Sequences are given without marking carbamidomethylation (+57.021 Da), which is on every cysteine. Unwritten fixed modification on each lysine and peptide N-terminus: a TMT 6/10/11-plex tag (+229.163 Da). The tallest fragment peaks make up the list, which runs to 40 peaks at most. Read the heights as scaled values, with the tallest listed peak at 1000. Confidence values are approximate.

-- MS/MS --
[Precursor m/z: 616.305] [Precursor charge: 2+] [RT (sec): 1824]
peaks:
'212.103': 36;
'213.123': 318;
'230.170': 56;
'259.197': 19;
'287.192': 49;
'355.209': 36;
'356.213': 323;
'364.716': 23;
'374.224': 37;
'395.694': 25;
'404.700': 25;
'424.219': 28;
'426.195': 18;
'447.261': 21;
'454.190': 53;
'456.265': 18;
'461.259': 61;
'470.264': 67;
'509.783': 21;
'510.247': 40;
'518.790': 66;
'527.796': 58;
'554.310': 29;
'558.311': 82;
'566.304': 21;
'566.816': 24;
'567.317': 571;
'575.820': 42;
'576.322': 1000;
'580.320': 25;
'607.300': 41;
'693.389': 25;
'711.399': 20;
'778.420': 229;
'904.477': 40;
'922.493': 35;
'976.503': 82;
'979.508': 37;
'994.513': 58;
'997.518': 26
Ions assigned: 213.123 (y2+ +PP) | 424.219 (y4+ +PN) | 580.320 (y5+ +R) | 778.420 (y7+ +PT) | 287.192 (b1+ +G) | 454.190 (b2+ +S(ph)) | 404.700 (b5++ +PTR) | 510.247 (b7++ +PN) | 356.213 (b2-H3PO4+) | 554.310 (b4-H3PO4+) | 395.694 (b5-H2O++) | 461.259 (b7-H3PO4++) | 509.783 (b8-H3PO4++) | 259.197 (a1+) | 426.195 (a2+) | 567.317 (parent-H3PO4++) | 607.300 (parent-H2O++) | 212.103 (int. PN) | 355.209 (int. PTR) | 566.304 (int. PTRPN) | 230.170 (whole tag)
Call: GS(ph)PTRPNPP
Confidence in the match: high, 99%
Next best: none
Modified residues: phosphorylation on S2; Monoisotopic mass: 1230.5961 Da; Cleavages seen: 5 of 8; Protein: Dihydropyrimidinase-related protein 3 (DPYSL3, Q14195); Location: 521-529; Protein's organism: Homo sapiens; Termini: one end was not made by the enzyme; Stretches of unproven order: P3-T4, P6-N7

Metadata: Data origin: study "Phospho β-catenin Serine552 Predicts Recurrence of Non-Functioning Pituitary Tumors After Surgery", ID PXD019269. Sampled organism(s): Homo sapiens. Recorded for this sample: material: pituitary tumour tissue; clinical group: non-functioning pituitary tumour; extract: TiO2 phosphopeptide enrichment; tmt channels: non-invasive/non-recurrent (126), invasive (127, 129), recurrent (130); fraction: bRPLC fraction 2. Digestion enzyme: trypsin. Spectra were acquired by HCD fragmentation; the instrument was LTQ Orbitrap.